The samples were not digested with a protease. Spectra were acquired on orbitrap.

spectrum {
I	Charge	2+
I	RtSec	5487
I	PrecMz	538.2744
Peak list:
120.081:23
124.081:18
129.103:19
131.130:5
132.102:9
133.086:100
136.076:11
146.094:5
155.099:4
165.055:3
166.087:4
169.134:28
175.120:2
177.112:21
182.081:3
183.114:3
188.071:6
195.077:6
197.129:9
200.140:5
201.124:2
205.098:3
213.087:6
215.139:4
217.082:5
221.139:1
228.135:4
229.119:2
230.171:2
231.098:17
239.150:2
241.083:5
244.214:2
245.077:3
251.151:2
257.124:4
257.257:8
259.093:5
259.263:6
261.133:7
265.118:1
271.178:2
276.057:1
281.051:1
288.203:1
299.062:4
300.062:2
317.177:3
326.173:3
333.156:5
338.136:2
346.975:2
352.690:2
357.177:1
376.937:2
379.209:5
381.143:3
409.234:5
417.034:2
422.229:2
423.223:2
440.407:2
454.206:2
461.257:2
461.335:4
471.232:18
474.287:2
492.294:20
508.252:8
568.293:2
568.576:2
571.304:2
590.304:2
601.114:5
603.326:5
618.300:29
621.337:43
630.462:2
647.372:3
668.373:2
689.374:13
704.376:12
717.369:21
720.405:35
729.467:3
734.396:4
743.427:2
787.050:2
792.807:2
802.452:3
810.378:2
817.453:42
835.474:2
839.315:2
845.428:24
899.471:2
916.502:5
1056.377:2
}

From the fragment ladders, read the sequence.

Precursor neutral mass is 1074.534 Da (m/z 538.2744, charge state 2+).

y ladder (C-terminus first), start = water + proton (19.018):
y1 132.102: +113.084 = L/I
y2 288.203: +156.101 = R
y4 492.294: +204.091 = a gap, perhaps F + G
y5 621.337: +129.043 = E
y6 720.405: +99.068 = V
y7 817.453: +97.048 = P
Intact peptide (MH+) less the final y ion: 258.09 = possibly E + E

What the steps support is <gap 258.09>PVE<gap 204.091>RL; they leave the rest open. Leu and Ile weigh the same, so both are written L.

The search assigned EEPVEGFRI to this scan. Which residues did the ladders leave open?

258.09 = EE (calculated 258.085)
204.091 = GF (calculated 204.090)
Peptide mass: 1074.535 Da (calculated).

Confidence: 99%
Peak labels:
621.34: y5
817.45: y7
720.41: y6
120.08: immonium F
492.29: y4
231.10: a2
132.10: y1
241.08: b2-H2O
603.33: y5-H2O
409.23: y7++
259.09: b2
326.17: EPV internal
271.18: y2-NH3
474.29: y4-H2O
338.14: b3-H2O
288.20: y2